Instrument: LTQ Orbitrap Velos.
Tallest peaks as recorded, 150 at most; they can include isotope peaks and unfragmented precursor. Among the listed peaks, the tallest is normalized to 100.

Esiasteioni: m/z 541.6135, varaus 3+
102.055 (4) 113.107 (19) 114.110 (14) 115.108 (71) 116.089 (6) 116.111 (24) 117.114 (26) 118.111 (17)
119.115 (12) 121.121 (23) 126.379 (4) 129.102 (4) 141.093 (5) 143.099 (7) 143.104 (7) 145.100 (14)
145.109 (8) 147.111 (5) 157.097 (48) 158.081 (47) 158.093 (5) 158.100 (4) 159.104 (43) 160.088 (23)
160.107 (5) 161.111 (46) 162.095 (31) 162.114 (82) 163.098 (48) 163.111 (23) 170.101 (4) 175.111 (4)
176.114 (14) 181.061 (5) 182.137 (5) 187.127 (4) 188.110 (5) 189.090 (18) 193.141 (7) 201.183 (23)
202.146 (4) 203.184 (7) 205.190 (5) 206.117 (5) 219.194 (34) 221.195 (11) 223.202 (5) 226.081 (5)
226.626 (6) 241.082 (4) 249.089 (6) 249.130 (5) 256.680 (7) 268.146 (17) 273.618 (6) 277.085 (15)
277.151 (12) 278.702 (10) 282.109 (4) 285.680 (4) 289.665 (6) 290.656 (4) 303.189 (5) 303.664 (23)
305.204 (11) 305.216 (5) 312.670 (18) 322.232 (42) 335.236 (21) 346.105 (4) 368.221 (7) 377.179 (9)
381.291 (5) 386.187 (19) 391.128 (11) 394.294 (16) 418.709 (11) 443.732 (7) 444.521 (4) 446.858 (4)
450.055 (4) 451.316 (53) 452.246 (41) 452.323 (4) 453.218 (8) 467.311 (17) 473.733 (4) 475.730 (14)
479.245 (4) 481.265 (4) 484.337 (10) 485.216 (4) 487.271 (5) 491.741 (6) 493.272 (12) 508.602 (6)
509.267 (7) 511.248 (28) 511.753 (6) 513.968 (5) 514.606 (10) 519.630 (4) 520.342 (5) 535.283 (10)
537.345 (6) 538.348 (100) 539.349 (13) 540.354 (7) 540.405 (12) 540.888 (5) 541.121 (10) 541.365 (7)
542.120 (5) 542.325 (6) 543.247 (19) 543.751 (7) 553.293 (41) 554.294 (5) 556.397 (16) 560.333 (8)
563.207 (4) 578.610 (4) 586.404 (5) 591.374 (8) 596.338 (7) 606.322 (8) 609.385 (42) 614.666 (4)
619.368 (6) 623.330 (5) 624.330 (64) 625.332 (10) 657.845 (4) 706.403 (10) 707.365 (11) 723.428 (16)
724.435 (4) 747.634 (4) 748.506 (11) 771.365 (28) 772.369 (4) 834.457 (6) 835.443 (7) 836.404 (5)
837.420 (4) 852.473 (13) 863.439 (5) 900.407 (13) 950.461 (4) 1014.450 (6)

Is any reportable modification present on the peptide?
Yes (an iTRAQ 8-plex tag on the N-terminus, oxidation on M1, oxidation on M4 and an iTRAQ 8-plex tag on K9).

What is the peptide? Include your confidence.
[iTRAQ8plex]-M[Oxidation]TAM[Oxidation]ENASK[iTRAQ8plex]
Conf.: 99%
Runners-up: none

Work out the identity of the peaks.
m/z 102.055: immonium E
m/z 113.107: tag reporter
m/z 114.110: tag reporter
m/z 115.108: tag reporter
m/z 116.111: tag reporter
m/z 117.114: tag reporter
m/z 118.111: tag reporter
m/z 119.115: tag reporter
m/z 121.121: tag reporter
m/z 305.216: intact tag
m/z 391.128: M[Oxidation]EN internal
m/z 451.316: y1
m/z 452.246: b1
m/z 452.323: y1 isotope
m/z 491.741: y6-NH3++
m/z 520.342: y2-H2O
m/z 535.283: b2-H2O
m/z 538.348: y2
m/z 539.349: y2 isotope
m/z 540.354: y2 2nd isotope
m/z 553.293: b2
m/z 554.294: b2 isotope
m/z 560.333: b3-CH4SO
m/z 591.374: y3-H2O
m/z 596.338: a3
m/z 606.322: b3-H2O
m/z 609.385: y3
m/z 624.330: b3
m/z 625.332: b3 isotope
m/z 706.403: y4-NH3
m/z 707.365: b4-CH4SO
m/z 723.428: y4
m/z 724.435: y4 isotope
m/z 771.365: b4
m/z 772.369: b4 isotope
m/z 834.457: y5-H2O
m/z 835.443: y5-NH3
m/z 836.404: b5-CH4SO
m/z 837.420: b5-CH4SO isotope
m/z 852.473: y5
m/z 900.407: b5
m/z 950.461: b6-CH4SO
m/z 1014.450: b6

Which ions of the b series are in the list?
b1, b2, b3, b4, b5 and b6.

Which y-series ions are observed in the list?
y1, y2, y3, y4 and y5.

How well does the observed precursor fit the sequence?
Theoretical m/z 541.6161; mass error -4.8 ppm.

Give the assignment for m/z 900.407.
That's b5 at m/z 900.407, in other words the first 5 residues (MTAME), charge 1+.